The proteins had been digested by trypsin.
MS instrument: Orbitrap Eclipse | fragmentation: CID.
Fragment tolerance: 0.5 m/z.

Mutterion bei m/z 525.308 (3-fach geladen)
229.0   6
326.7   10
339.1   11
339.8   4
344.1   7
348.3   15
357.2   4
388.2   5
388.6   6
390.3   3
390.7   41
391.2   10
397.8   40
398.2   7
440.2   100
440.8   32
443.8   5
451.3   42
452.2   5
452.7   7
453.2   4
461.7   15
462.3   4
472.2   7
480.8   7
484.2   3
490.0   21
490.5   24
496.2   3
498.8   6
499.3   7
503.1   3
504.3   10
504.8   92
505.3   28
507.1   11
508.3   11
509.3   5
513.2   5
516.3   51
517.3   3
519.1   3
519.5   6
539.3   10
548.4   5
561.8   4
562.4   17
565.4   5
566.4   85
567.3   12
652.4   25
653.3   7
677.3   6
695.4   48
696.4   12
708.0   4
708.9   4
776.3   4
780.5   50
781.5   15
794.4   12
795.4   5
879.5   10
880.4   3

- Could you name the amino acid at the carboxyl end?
  Lysine [K].

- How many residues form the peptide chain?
  8 amino acid residues.

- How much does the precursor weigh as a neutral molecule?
  In daltons, 1572.902, from (m/z − 1.00728) × 3.

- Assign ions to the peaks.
  * 326.7 = b3^2
* 348.3 = y3^2
* 390.7 = b4^2
* 397.8 = y4^2
* 440.2 = b5^2 or a1
* 451.3 = y1
* 452.2 = y1 M+1
* 461.7 = y5^2
* 504.8 = b6^2
* 539.3 = b2
* 548.4 = y2-H2O
* 562.4 = b7^2
* 566.4 = y2
* 567.3 = y2 M+1
* 652.4 = b3
* 653.3 = b3 M+1
* 677.3 = y3-H2O
* 695.4 = y3
* 696.4 = y3 M+1
* 780.5 = b4
* 781.5 = b4 M+1
* 794.4 = y4
* 795.4 = y4 M+1
* 879.5 = b5
* 880.4 = b5 M+1

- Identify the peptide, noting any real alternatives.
  (tmtpro)-YAIQVEDK(tmtpro) 0.99

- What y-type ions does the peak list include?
  y1, y2, y3, y4 and y5.

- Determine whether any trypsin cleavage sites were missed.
  No missed cleavages.

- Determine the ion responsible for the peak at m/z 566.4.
  m/z 566.4 = y2; the last 2 residues (DK), charge 1+.

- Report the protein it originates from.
  Multimodular transpeptidase-transglycosylase (KY5_4330c, A0A291QCP3), residues 178 to 185.